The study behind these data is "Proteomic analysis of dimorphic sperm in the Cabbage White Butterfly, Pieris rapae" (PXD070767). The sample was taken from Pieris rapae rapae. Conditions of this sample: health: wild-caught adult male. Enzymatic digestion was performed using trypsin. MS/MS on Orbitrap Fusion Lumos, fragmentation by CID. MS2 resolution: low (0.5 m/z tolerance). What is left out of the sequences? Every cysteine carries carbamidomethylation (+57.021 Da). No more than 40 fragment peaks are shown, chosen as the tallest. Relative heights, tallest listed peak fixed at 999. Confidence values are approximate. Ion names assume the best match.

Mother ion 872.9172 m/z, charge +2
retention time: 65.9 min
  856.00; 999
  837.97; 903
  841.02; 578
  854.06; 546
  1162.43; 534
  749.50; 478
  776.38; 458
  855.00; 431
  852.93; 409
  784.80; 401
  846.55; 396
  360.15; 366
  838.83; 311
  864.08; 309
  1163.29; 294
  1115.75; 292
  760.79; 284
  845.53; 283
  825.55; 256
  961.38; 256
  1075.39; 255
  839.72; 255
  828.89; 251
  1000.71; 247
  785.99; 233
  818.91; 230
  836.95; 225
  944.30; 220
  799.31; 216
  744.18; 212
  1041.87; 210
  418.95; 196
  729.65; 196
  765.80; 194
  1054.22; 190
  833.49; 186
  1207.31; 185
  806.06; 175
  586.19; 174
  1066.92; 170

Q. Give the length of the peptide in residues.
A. It has 16 residues.

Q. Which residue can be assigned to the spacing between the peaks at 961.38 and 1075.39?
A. The observed gap, 114.01, agrees with the residue mass of asparagine (N), 114.04.

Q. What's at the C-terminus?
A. Lysine (K)

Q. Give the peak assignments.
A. 360.15 is y3, 418.95 is b4-NH3, 586.19 is y5, 864.08 is parent-H2O^2, 944.30 is y9-NH3, 961.38 is y9, 1075.39 is y10, 1162.43 is y11, 1163.29 is y11 isotope

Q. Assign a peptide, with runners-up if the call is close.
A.
1) AYSNFSNGCSALINVK, secure

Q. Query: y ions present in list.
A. y3, y5, y9, y10 and y11.

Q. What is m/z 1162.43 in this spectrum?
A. The peak at m/z 1162.43 is y11: the last 11 residues (SNGCSALINVK), charge 1+.

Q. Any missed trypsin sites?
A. Zero missed sites.

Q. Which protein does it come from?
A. Uncharacterized protein (PIBRA_LOCUS1046, A0A9P0SW69, Pieris brassicae), residues 498 to 513 (other genes whose proteins hold it: 1).